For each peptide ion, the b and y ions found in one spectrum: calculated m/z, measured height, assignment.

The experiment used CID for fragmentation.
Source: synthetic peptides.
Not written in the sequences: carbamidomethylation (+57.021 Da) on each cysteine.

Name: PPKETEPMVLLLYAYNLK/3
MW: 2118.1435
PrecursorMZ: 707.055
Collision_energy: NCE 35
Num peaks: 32
260.20 1 y2
374.24 11 y3
442.75 2 y7^2
455.72 1 b8^2
499.29 2 y8^2
505.25 10 b9^2
537.30 41 y4
553.30 3 b5
555.83 3 y9^2
561.80 40 b10^2
605.37 6 y10^2
608.34 33 y5
618.34 95 b11^2
670.89 2 y11^2
674.88 54 b12^2
682.34 9 b6
756.41 29 b13^2
771.40 100 y6
779.39 1 b7
783.93 4 y13^2
791.93 42 b14^2
873.46 20 b15^2
884.49 43 y7
898.98 1 y15^2
910.43 2 b8
930.48 8 b16^2
987.03 11 b17^2
997.57 14 y8
1009.50 6 b9
1110.66 4 y9
1122.59 4 b10
1235.67 2 b11

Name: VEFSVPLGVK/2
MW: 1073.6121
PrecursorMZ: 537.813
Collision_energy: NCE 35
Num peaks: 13
229.12 36 b2
303.20 1 y3
376.19 9 b3
423.76 10 y8^2
463.22 4 b4
488.28 3 y9^2
513.34 28 y5
562.29 8 b5
612.41 7 y6
699.44 22 y7
846.51 100 y8
928.51 2 b9
975.55 2 y9

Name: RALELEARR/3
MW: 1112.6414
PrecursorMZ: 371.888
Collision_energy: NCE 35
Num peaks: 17
114.58 1 b2^2
175.12 22 y1
201.63 100 y3^2
228.15 6 b2
266.15 2 y4^2
322.70 92 y5^2
331.22 1 y2
341.23 9 b3
356.70 5 b6^2
387.22 1 y6^2
402.26 5 y3
443.76 5 y7^2
470.27 64 b4
479.28 31 y8^2
531.30 2 y4
583.36 8 b5
712.40 28 b6

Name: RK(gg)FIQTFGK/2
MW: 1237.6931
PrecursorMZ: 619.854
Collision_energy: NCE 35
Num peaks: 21
204.13 40 y2
330.20 2 b4^2
347.20 3 y6^2
351.20 49 y3
394.23 3 b5^2
399.25 7 b2
444.76 16 b6^2
452.25 55 y4
518.29 13 b7^2
541.80 4 y8^2
546.31 22 b3
546.80 7 b8^2
580.31 22 y5
659.40 43 b4
693.39 11 y6
787.46 90 b5
840.46 6 y7
888.51 57 b6
1035.57 100 b7
1082.60 4 y8
1092.59 58 b8

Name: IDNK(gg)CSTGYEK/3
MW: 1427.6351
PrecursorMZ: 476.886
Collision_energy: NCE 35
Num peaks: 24
147.11 3 y1
229.12 16 b2
276.16 16 y2
293.15 31 b4^2
299.15 17 y5^2
343.16 18 b3
373.17 36 b5^2
416.68 27 b6^2
422.68 28 y7^2
439.22 55 y3
467.21 32 b7^2
495.72 3 b8^2
496.24 100 y4
543.75 18 y8^2
577.25 12 b9^2
585.30 28 b4
597.29 65 y5
600.77 68 y9^2
641.77 12 b10^2
658.28 97 y10^2
684.32 79 y6
745.33 11 b5
832.36 4 b6
844.35 9 y7

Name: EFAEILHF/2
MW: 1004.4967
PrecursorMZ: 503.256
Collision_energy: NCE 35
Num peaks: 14
166.09 7 y1
277.12 2 b2
303.15 18 y2
329.68 16 y5^2
365.20 7 y6^2
416.23 41 y3
420.72 5 b7^2
477.20 1 b4
529.31 100 y4
590.28 1 b5
658.36 10 y5
703.37 1 b6
729.39 8 y6
840.43 6 b7